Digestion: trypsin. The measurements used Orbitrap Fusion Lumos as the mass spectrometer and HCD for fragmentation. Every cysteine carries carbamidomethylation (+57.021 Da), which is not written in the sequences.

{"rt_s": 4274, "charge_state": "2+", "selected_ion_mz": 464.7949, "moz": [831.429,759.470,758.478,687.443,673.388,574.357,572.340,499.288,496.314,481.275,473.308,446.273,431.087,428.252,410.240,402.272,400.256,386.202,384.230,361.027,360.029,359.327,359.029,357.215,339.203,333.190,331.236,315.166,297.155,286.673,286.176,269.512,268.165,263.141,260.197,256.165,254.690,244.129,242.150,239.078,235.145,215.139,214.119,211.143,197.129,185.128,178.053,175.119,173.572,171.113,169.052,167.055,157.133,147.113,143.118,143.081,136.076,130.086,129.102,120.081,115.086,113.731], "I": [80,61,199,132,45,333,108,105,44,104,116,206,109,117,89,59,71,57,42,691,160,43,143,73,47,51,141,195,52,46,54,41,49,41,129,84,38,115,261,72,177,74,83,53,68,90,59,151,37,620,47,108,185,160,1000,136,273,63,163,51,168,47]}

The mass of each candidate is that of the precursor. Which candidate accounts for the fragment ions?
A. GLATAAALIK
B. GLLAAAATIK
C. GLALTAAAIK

C fits best. The matched b and y ions number 6 for A, 5 for B and 10 for C.

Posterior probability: 0.99
Ion assignments:
147.113 y(1)+
260.197 y(2)+
331.236 y(3)+
402.272 y(4)+
473.308 y(5)+
574.357 y(6)+
687.443 y(7)+
758.478 y(8)+
171.113 b(2)+
242.150 b(3)+
129.102 y(1)-H2O+
130.086 y(1)-NH3+
143.118 a(2)+
214.119 int(AAA)
244.129 int(TAA)
256.165 int(AAI)
268.165 int(ALT-H2O)
286.176 int(ALT)
315.166 int(TAAA)
357.215 int(ALTA)